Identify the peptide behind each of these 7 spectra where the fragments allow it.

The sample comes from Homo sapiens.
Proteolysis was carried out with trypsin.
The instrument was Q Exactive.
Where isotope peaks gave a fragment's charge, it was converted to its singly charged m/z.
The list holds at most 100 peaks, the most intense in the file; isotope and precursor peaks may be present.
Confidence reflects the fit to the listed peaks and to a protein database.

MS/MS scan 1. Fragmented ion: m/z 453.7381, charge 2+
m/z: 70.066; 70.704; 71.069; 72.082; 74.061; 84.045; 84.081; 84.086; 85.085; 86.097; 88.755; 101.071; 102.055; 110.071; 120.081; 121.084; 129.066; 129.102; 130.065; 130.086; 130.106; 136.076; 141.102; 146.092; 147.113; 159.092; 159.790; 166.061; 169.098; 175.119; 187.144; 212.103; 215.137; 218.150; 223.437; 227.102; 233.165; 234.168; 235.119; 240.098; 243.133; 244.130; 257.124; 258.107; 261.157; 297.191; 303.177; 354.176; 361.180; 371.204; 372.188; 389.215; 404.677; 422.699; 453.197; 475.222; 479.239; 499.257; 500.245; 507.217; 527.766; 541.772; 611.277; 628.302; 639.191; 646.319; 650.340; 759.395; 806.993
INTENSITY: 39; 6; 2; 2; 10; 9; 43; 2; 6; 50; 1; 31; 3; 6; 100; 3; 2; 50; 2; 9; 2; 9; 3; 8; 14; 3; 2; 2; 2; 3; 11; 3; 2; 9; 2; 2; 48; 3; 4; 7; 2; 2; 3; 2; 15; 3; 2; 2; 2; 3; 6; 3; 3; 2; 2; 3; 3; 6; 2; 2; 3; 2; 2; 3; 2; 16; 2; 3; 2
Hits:
1. (+57.02)-AQEIFNK, 65%
2. FLEQQNK, 15%
3. other, 20%
Observed mass: 905.462 Da
Fragment assignments, taking the likeliest candidate: 84.045 [immonium E-H2O] | 84.081 [immonium K-NH3] | 85.085 [immonium K-NH3+i] | 86.097 [immonium L/I] | 101.071 [a1] | 102.055 [immonium E] | 120.081 [immonium F] | 121.084 [immonium F+i] | 129.066 [b1] | 129.102 [y1-H2O] | 130.086 [y1-NH3] | 130.106 [y1-H2O+i] | 147.113 [y1] | 215.137 [internal EI-CO] | 240.098 [b2-NH3] | 243.133 [internal EI] | 244.130 [y2-NH3] | 257.124 [b2] | 258.107 [internal QE] | 261.157 [y2] | 628.302 [b5-H2O] | 646.319 [b5]

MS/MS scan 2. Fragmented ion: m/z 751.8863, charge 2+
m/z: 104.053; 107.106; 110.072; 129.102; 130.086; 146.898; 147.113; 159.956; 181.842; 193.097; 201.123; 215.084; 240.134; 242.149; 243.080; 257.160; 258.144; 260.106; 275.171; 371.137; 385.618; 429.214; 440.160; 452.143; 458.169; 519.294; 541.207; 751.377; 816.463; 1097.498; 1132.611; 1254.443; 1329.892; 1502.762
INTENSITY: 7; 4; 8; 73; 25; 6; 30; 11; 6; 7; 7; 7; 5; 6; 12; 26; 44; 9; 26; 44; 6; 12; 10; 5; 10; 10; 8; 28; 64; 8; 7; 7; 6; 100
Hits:
1. C(+39.99)VQSTKPSLMIQK, 75%
2. other, 25%
Observed mass: 1501.758 Da
Fragment assignments: 104.053 [immonium M] | 129.102 [y1-H2O] | 130.086 [y1-NH3] | 147.113 [y1] | 201.123 [internal SL] | 215.084 [a2] | 242.149 [internal IQ] | 243.080 [b2] | 257.160 [y2-H2O] | 258.144 [y2-NH3] | 275.171 [y2] | 371.137 [b3] | 429.214 [internal PSLM] | 440.160 [b4-H2O] | 458.169 [b4] | 519.294 [y4] | 541.207 [b5-H2O] | 816.463 [y7] | 1502.762 [precursor]

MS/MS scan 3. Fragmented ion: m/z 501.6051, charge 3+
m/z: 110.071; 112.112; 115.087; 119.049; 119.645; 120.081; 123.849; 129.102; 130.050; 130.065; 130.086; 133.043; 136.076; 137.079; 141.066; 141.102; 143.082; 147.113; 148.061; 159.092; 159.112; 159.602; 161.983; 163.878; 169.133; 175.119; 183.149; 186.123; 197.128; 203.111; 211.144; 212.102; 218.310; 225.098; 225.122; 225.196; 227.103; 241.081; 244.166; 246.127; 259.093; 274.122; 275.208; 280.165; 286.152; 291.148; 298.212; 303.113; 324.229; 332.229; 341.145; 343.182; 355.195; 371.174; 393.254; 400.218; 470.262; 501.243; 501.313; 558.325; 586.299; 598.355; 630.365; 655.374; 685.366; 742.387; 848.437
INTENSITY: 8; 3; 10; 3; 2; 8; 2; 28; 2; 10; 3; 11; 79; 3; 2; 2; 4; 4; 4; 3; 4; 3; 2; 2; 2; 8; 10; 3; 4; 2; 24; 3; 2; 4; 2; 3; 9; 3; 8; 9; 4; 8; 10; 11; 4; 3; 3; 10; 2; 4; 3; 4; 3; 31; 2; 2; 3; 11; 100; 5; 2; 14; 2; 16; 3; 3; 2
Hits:
1. GDKVWVYPPEK(+57.02)K, 40%
2. GDKVWVYPPE(+57.02)KK, 30%
3. other, 30%
Observed mass: 1501.793 Da
Fragment assignments, taking the likeliest candidate: 129.102 [y1-H2O] | 130.086 [y1-NH3] | 136.076 [immonium Y] | 137.079 [immonium Y+i] | 147.113 [y1] | 159.092 [immonium W] | 332.229 [y2] | 343.182 [b6(2+)] | 400.218 [b4] | 558.325 [y4] | 586.299 [b5] | 655.374 [y5] | 685.366 [b6] | 848.437 [b7]

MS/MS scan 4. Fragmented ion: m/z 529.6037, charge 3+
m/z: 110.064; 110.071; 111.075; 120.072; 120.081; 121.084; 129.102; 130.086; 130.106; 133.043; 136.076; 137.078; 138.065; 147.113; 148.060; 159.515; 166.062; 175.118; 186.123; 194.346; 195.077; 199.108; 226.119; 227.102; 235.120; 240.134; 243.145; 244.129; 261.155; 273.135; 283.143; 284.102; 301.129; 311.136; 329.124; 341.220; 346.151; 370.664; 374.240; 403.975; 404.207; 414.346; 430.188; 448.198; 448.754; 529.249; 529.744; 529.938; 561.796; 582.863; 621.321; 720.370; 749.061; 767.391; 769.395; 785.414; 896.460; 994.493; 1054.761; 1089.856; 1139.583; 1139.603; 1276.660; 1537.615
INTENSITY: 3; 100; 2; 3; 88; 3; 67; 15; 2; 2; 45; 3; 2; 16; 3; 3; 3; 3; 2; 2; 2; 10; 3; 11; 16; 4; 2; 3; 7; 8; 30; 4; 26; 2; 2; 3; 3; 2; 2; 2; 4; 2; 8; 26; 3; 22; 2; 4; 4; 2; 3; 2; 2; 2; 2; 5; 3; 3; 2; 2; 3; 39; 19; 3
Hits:
1. FYHPEKED(-18.01)GKLNK, 65%
2. FYHPEKE(-18.01)DGKLNK, 25%
3. other, 10%
Observed mass: 1585.789 Da
Fragment assignments, taking the likeliest candidate: 110.071 [immonium H] | 111.075 [immonium H+i] | 120.081 [immonium F] | 121.084 [immonium F+i] | 129.102 [y1-H2O] | 130.086 [y1-NH3] | 130.106 [y1-H2O+i] | 136.076 [immonium Y] | 137.078 [immonium Y+i] | 147.113 [y1] | 186.123 [internal GK] | 199.108 [internal PE-CO] | 227.102 [internal PE] | 235.120 [internal HP] | 243.145 [y2-H2O] | 244.129 [y2-NH3] | 261.155 [y2] | 273.135 [internal YH-CO] | 283.143 [a2] | 301.129 [internal YH] | 311.136 [b2] | 374.240 [y3] | 430.188 [b3-H2O] | 448.198 [b3] | 561.796 [y10-NH3(2+)] | 720.370 [y12(2+)] | 785.414 [y7] | 1139.603 [y10] | 1276.660 [y11]

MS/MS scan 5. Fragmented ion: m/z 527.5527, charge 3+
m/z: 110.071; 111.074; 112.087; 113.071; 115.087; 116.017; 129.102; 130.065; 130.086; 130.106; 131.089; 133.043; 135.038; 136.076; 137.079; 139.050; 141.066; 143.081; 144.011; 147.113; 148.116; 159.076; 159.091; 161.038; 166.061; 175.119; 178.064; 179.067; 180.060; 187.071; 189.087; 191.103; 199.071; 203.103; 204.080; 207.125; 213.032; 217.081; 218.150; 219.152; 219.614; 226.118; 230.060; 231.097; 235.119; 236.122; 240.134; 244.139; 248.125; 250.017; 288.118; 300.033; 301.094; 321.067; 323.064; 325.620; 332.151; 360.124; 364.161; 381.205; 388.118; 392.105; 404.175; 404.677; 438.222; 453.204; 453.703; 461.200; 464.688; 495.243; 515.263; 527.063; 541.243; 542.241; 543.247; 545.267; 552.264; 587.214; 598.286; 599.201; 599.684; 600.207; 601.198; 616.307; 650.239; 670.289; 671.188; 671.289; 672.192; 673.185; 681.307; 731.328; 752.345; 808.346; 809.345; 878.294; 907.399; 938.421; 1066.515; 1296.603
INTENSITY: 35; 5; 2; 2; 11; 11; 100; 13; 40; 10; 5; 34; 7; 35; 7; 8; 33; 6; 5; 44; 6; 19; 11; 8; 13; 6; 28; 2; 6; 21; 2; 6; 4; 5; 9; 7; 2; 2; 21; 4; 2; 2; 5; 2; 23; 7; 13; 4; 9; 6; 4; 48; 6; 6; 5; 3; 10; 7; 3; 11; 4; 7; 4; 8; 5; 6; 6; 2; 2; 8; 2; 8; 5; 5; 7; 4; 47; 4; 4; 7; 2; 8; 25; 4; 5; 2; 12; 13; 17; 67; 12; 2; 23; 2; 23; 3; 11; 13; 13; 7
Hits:
1. ADTEKWAEGGGHS(+79.97)R, 99%
Precursor error: -3.4 ppm; Observed mass: 1579.636 Da
Fragment assignments: 110.071 [immonium H] | 111.074 [immonium H+i] | 112.087 [immonium R-NH3] | 159.076 [a2] | 159.091 [immonium W] | 175.119 [y1] | 187.071 [b2] | 191.103 [y3-H3PO4(2+)] | 219.614 [y4-H3PO4(2+)] | 244.139 [y2-H3PO4] | 248.125 [y5-H3PO4(2+)] | 288.118 [b3] | 325.620 [y6(2+)] | 438.222 [y4-H3PO4] | 495.243 [y5-H3PO4] | 515.263 [internal EKWA] | 545.267 [internal TEKW] | 552.264 [y6-H3PO4] | 598.286 [y11-H3PO4(2+)] | 650.239 [y6] | 681.307 [y7-H3PO4] | 731.328 [b6] | 752.345 [y8-H3PO4] | 938.421 [y9-H3PO4] | 1066.515 [y10-H3PO4] | 1296.603 [y12-H3PO4]

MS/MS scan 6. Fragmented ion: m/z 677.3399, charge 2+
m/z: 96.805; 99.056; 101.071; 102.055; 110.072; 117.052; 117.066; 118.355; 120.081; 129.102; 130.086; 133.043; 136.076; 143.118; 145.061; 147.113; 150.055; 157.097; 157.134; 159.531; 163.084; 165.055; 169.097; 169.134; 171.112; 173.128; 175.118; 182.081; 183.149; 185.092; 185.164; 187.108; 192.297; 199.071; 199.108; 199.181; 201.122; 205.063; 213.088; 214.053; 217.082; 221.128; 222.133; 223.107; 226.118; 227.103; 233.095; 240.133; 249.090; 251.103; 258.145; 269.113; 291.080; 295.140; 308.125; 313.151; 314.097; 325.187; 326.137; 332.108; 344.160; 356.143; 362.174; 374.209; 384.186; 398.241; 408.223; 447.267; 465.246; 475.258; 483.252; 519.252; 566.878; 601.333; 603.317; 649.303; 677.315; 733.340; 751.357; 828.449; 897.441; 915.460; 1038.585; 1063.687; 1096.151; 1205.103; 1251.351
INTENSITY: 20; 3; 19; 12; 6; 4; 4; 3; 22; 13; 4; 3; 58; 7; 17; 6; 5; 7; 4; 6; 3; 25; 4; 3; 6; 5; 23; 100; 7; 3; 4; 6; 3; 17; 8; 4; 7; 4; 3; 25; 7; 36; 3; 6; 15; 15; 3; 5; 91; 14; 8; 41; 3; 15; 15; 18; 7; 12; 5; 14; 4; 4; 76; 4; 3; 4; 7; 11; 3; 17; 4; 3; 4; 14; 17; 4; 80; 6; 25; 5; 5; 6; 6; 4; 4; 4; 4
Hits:
1. TM(+15.99)LLQPAGSLGSY, 99%
Precursor error: +0.5 ppm; Observed mass: 1352.665 Da; Specificity: one end was not made by the enzyme
Fragment assignments: 101.071 [immonium Q] | 117.066 [internal GS-CO] | 136.076 [immonium Y] | 143.118 [internal LG-CO] | 145.061 [internal GS] | 169.097 [internal PA] | 171.112 [internal LG] | 173.128 [internal SL-CO] | 182.081 [y1] | 185.092 [b2-CH4SO] | 201.122 [internal SL] | 226.118 [internal QP] | 240.133 [internal GSL-H2O] | 249.090 [b2] | 251.103 [y2-H2O] | 258.145 [internal GSL] | 269.113 [y2] | 308.125 [y3-H2O] | 313.151 [internal PAGS] | 326.137 [y3] | 344.160 [b3-H2O] | 362.174 [b3] | 374.209 [internal M(+15.99)LL] | 475.258 [b4] | 483.252 [internal PAGSLG] | 603.317 [b5] | 751.357 [y8] | 897.441 [b9-H2O] | 915.460 [b9]

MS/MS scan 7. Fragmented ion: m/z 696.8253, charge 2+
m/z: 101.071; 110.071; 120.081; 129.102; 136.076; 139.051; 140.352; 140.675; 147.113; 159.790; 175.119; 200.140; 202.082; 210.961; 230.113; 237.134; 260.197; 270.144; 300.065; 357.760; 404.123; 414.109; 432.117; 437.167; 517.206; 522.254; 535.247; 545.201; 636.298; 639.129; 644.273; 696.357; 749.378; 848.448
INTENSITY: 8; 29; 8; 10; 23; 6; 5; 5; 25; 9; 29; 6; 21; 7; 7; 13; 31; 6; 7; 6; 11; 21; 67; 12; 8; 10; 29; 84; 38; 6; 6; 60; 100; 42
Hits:
1. C(+57.02)SSN(-17.03)LVLTGSSER, 55%
2. other, 45%
Observed mass: 1391.636 Da
Fragment assignments: 175.119 [y1] | 404.123 [a4] | 414.109 [b4-H2O] | 432.117 [b4] | 517.206 [a5] | 535.247 [y5] | 545.201 [b5] | 636.298 [y6] | 644.273 [b6] | 749.378 [y7] | 848.448 [y8]